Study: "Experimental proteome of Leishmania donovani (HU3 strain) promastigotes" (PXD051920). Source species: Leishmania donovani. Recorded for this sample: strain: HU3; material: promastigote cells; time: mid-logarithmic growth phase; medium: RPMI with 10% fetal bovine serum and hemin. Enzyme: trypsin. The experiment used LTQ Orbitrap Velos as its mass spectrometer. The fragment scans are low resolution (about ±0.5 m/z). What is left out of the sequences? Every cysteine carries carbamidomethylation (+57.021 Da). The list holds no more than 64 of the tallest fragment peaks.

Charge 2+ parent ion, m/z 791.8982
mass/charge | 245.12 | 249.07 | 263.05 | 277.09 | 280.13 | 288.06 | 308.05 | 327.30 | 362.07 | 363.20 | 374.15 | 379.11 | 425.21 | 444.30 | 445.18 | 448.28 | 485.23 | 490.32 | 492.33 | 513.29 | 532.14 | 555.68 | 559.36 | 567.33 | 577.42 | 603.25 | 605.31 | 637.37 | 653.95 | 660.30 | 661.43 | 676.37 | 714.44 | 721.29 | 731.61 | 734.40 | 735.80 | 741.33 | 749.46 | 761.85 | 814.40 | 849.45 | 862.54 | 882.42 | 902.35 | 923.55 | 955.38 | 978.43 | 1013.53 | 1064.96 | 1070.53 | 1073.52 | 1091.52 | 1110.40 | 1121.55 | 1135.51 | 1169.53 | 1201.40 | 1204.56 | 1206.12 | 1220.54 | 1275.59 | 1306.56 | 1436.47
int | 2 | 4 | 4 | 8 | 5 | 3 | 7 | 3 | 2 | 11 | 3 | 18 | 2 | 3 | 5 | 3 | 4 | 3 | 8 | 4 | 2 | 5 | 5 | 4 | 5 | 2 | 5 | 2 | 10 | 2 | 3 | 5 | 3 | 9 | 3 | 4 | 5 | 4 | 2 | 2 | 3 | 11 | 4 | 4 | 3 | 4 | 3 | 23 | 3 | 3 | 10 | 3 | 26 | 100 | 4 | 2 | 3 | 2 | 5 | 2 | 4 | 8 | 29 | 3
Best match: CFALLEQCVVSEK (highly likely, 90%)
Calculated monoisotopic mass: 1581.7531 Da; Intensity explained: 37%; Bond coverage: 8 of 12; Precursor neutral mass: 1581.782 Da; Residues whose order the peaks leave open: C1-F2, C8-V9, S11-K13
Marked peaks:
280.13 a2
308.05 b2
363.20 y3
379.11 b3
425.21 y7(2+)
444.30 y4-18
445.18 y4-17
492.33 b4
605.31 b5
721.29 y6
734.40 b6
849.45 y7
862.54 b7
978.43 y8
1073.52 y9-18
1091.52 y9
1121.55 b9
1204.56 y10
1220.54 b10
1275.59 y11